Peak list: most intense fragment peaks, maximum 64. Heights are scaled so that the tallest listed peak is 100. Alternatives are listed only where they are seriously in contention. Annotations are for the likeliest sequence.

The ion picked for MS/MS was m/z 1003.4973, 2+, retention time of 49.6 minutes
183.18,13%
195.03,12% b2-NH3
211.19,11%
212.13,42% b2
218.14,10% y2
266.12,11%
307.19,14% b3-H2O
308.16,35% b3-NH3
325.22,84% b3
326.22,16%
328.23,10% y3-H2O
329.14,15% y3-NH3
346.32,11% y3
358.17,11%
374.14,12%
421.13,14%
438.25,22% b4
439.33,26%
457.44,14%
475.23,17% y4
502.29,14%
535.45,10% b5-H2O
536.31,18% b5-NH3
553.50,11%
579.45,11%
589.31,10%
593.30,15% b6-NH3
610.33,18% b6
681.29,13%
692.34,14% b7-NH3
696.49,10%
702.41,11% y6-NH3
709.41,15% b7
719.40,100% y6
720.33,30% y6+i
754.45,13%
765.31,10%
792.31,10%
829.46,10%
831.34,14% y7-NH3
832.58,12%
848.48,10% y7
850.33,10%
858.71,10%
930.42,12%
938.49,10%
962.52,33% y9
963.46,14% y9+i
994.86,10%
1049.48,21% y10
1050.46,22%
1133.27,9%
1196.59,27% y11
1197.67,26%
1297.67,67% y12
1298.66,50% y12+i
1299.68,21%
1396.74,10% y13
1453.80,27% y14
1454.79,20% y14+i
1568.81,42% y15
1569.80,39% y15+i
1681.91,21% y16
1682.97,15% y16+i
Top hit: NPLLDGVTFSGGEPFEQAK - 99%
Modifications: none
Formula: C90H136N22O30
Precursor error: +0.4 ppm
Backbone bonds with an ion: 14 of 18
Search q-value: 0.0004
Precursor neutral mass: 2004.980 Da
Order taken from the database: N1-P2, P14-F15, A18-K19

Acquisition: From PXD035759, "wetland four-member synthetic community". The sample: organism: Ruminiclostridium cellulolyticum + Desulfovibrio vulgaris + Methanospirillum hungatei + Methanosaeta concilii; strain: H10 + Hildenborough + JF-1 + GP6; material: cells (quad-culture cell pellet); medium: modified VM medium with 10 g/L cellulose. Digestion: trypsin. How were the spectra acquired? On LTQ Orbitrap Elite, using HCD. Expect fragment mass errors of up to 0.5 m/z.